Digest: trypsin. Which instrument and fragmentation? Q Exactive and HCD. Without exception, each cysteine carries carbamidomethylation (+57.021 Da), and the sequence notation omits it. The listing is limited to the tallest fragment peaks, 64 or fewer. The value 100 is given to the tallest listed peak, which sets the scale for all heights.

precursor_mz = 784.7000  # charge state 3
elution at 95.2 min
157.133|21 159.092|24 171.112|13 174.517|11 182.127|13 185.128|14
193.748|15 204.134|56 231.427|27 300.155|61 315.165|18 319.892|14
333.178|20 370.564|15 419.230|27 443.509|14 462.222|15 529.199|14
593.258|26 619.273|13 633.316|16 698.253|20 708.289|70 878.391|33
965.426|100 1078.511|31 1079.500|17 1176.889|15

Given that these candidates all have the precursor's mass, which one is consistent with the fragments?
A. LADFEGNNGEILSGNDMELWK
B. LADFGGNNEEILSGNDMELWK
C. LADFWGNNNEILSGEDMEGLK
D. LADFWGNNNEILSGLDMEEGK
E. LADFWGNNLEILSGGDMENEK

D; LADFWGNNNEILSGLDMEEGK. Count of matched b and y ions: 3 for A, 3 for B, 6 for C, 11 for D and 3 for E.

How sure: secure, 99%
Peak assignments:
204.13: y2 +GK
333.18: y3 +E
462.22: y4 +E
593.26: y5 +M
708.29: y6 +D
878.39: y8 +GL
965.43: y9 +S
1078.51: y10 +L
185.13: b2 +LA
300.16: b3 +D
633.32: b5 +FW
315.17: y3-H2O
157.13: a2
171.11: internal-GL
159.09: immonium W